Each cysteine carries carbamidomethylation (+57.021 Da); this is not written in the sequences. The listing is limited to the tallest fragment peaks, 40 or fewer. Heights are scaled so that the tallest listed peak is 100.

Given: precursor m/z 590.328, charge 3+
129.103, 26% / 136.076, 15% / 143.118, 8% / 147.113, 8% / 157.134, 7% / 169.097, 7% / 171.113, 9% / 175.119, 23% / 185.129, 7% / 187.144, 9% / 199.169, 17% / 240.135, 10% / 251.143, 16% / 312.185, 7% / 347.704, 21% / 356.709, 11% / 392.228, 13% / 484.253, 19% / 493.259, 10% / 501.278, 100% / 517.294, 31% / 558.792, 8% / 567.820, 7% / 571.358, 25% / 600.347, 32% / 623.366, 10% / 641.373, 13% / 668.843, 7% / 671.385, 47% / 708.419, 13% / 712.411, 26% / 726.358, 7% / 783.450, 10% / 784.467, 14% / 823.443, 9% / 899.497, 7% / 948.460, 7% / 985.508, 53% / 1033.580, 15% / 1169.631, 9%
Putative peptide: RLAAAGTAASDLAVPAASR
Assignment confidence: very high, 99%
PTMs: none
Molecular formula: C74H129N25O25
Calculated monoisotopic mass: 1767.9591 Da
Bonds covered: 9 of 18
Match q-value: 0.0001
Stretches of unproven order: R1-T7, P15-S18
Marked peaks: 175.119 = y1; 501.278 = y5; 251.143 = y5(2+); 600.347 = y6; 671.385 = y7; 784.467 = y8; 899.497 = y9; 641.373 = b7; 712.411 = b8; 356.709 = b8(2+); 783.450 = b9; 392.228 = b9(2+); 985.508 = b11; 493.259 = b11(2+); 1169.631 = b13; 484.253 = y5-NH3; 623.366 = b7-H2O; 312.185 = b7-H2O(2+); 347.704 = b8-H2O(2+); 143.118 = internal AV-CO; 157.134 = internal LA-CO; 169.097 = internal PA; 171.113 = internal AV; 185.129 = internal LA; 240.135 = internal PAA

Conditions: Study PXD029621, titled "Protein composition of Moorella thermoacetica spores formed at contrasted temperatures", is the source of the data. The material is from Moorella thermoacetica ATCC 39073. Sample conditions: strain: ATCC 39073; material: spores; treatment: sporulation at 55 °C; medium: meat liver agar; extract: total spore protein extract. The digestion used trypsin. Fragmentation: HCD; instrument: Exactive Plus.